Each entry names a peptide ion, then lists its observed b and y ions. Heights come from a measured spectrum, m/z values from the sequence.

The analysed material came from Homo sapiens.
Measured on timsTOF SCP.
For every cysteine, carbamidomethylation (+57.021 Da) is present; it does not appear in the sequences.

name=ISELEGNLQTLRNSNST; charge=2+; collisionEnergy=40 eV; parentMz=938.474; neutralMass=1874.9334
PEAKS
330.166 (944) b_3
443.250 (763) b_4
522.215 (754) y_5
572.293 (844) b_5
678.317 (309) y_6
743.357 (563) b_7
791.401 (999) y_7
892.448 (327) y_8
1020.507 (481) y_9
1133.591 (563) y_10
1247.634 (209) y_11

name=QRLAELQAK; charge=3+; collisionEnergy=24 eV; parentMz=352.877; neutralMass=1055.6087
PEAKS
285.167 (688) b_2
330.190 (806) y_6(2+)
346.208 (470) y_3
459.293 (999) y_4
469.288 (470) b_4
588.335 (747) y_5
598.331 (839) b_5
711.415 (579) b_6

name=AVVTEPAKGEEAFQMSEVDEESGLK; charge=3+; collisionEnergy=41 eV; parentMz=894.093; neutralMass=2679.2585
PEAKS
260.197 (708) y_2
270.181 (791) b_3
317.218 (742) y_3
371.229 (527) b_4
404.250 (999) y_4
491.764 (833) b_10(2+)
500.271 (756) b_5
556.285 (736) b_11(2+)
591.804 (971) b_12(2+)
662.336 (680) y_6
665.338 (506) b_13(2+)
676.306 (437) y_12(2+)
729.367 (659) b_14(2+)
749.840 (618) y_13(2+)
777.362 (500) y_7
794.887 (243) b_15(2+)
876.431 (264) y_8
1005.474 (534) y_9
1074.494 (583) b_20(2+)
1091.004 (458) y_20(2+)
1092.505 (180) y_10
1111.563 (375) b_11
1155.526 (721) y_21(2+)
1182.600 (548) b_12
1206.050 (700) y_22(2+)
1223.546 (493) y_11
1351.605 (361) y_12

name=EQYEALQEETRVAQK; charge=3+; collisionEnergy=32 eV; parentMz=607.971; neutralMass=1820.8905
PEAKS
258.108 (483) b_2
346.208 (391) y_3
416.238 (527) y_7(2+)
421.172 (304) b_3
445.277 (326) y_4
480.759 (445) y_8(2+)
544.788 (554) y_9(2+)
601.330 (760) y_10(2+)
601.378 (342) y_5
621.251 (402) b_5
636.849 (999) y_11(2+)
701.370 (722) y_12(2+)
702.426 (266) y_6
734.336 (266) b_6
774.370 (532) b_13(2+)
782.902 (739) y_13(2+)
831.468 (429) y_7
960.511 (217) y_8
1088.569 (358) y_9

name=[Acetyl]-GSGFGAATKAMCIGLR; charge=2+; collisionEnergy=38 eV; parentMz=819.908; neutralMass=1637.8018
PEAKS
391.161 (919) b_4
819.400 (999) b_9
820.417 (930) y_7
890.437 (678) b_10
948.512 (413) y_8

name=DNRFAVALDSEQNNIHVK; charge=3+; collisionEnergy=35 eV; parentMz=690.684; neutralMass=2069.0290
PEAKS
246.181 (656) y_2
352.180 (566) b_6(2+)
383.240 (620) y_3
387.698 (455) b_7(2+)
426.738 (437) y_7(2+)
496.324 (183) y_4
501.754 (196) b_9(2+)
534.775 (558) y_9(2+)
545.270 (589) b_10(2+)
592.289 (580) y_10(2+)
604.284 (441) b_5
610.367 (370) y_5
648.831 (441) y_11(2+)
703.352 (366) b_6
724.410 (299) y_6
774.389 (999) b_7
787.863 (669) b_14(2+)
844.405 (397) b_15(2+)
852.469 (334) y_7
887.473 (518) b_8
912.935 (352) b_16(2+)
962.469 (566) b_17(2+)
981.511 (156) y_8
1002.500 (446) b_9
1068.543 (263) y_9
1089.532 (317) b_10
1183.570 (201) y_10

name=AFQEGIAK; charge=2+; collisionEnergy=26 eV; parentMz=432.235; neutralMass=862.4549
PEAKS
218.150 (269) y_2
331.234 (519) y_3
388.255 (367) y_4
476.214 (397) b_4
517.298 (828) y_5
533.235 (920) b_5
645.357 (999) y_6
792.425 (279) y_7

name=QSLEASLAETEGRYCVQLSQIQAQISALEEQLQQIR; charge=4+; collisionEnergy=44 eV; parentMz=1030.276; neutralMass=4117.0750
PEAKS
175.119 (61) y_1
416.262 (564) y_3
544.320 (809) y_4
616.294 (353) b_6
657.404 (666) y_5
714.396 (809) y_12(2+)
785.463 (700) y_6
914.505 (435) y_7
929.457 (999) b_9
1043.548 (476) y_8
1314.701 (258) y_11

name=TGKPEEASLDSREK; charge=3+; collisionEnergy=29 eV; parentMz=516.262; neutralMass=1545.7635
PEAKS
287.171 (484) b_3
374.203 (600) y_6(2+)
384.224 (373) b_4
417.719 (741) y_7(2+)
453.238 (626) y_8(2+)
513.267 (232) b_5
517.759 (242) y_9(2+)
519.289 (298) y_4
630.807 (616) y_11(2+)
634.315 (999) y_5
636.315 (459) b_12(2+)
642.309 (580) b_6
723.365 (500) y_13(2+)
747.400 (343) y_6
800.378 (308) b_8
834.432 (394) y_7
905.469 (353) y_8
1034.511 (257) y_9

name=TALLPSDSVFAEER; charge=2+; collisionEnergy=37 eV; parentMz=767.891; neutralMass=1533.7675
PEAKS
286.176 (999) b_3
304.162 (314) y_2
399.260 (299) b_4
433.204 (222) y_3
583.345 (272) b_6
651.310 (314) y_5
750.378 (199) y_6
837.410 (467) y_7
884.472 (234) b_9
952.437 (256) y_8
1039.469 (429) y_9
1136.522 (348) y_10

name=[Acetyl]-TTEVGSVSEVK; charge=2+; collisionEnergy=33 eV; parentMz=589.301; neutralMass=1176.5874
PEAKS
246.181 (682) y_2
374.156 (999) b_3
375.224 (585) y_3
462.256 (372) y_4
473.224 (755) b_4
561.324 (408) y_5
648.356 (500) y_6
705.378 (725) y_7
804.446 (366) y_8
933.489 (122) y_9

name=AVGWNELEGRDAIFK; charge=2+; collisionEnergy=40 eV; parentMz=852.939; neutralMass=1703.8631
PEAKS
294.181 (814) y_2
407.265 (648) y_3
414.214 (999) b_4
478.302 (258) y_4
528.257 (827) b_5
593.329 (774) y_5
657.299 (463) b_6
770.383 (490) b_7
806.452 (509) y_7
935.495 (245) y_8
1048.579 (232) y_9
1227.575 (324) b_11
1291.664 (238) y_11

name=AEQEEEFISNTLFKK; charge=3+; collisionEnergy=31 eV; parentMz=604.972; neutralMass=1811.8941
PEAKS
678.364 (566) y_11(2+)
742.885 (999) y_12(2+)
750.451 (286) y_6
837.483 (573) y_7
863.342 (140) b_7
950.567 (426) y_8

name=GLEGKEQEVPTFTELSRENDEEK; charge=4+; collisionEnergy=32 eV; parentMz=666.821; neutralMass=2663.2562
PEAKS
436.211 (999) b_8(2+)
485.746 (673) b_9(2+)
624.789 (637) y_10(2+)
742.373 (680) b_7
748.847 (869) y_12(2+)
847.897 (753) y_14(2+)
871.416 (586) b_8
897.431 (782) y_15(2+)
970.484 (514) b_9
1259.583 (253) b_22(2+)